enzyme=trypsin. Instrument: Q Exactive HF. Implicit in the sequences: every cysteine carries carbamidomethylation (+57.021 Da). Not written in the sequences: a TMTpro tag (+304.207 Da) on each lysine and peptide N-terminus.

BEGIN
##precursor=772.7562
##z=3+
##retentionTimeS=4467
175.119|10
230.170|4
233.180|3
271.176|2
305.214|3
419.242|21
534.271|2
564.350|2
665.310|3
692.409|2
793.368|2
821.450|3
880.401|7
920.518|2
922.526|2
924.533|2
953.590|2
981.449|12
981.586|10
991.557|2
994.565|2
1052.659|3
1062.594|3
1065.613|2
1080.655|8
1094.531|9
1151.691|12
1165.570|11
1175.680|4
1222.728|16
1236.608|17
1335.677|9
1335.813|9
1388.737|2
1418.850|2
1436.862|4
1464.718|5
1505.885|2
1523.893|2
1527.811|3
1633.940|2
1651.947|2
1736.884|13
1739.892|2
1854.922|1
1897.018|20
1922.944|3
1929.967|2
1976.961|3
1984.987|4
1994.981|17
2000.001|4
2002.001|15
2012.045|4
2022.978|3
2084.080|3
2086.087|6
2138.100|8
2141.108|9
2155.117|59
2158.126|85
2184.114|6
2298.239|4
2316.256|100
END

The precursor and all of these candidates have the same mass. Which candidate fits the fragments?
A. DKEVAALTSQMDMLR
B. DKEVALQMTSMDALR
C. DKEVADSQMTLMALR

Best fit: A

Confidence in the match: 0.99
Identified fragments:
mz,ion
175.12,y1
419.24,y3
534.27,y4
665.31,y5
793.37,y6
880.40,y7
981.45,y8
1094.53,y9
1165.57,y10
1236.61,y11
1335.68,y12
1464.72,y13
1897.02,y14
981.59,b3
1080.66,b4
1151.69,b5
1222.73,b6
1335.81,b7
1436.86,b8
1523.89,b9
1651.95,b10
271.18,y2-NH3
1418.85,b8-H2O
1505.89,b9-H2O
1633.94,b10-H2O
2012.05,b13-NH3
953.59,a3
1052.66,a4
2316.26,prec
305.21,cleaved tag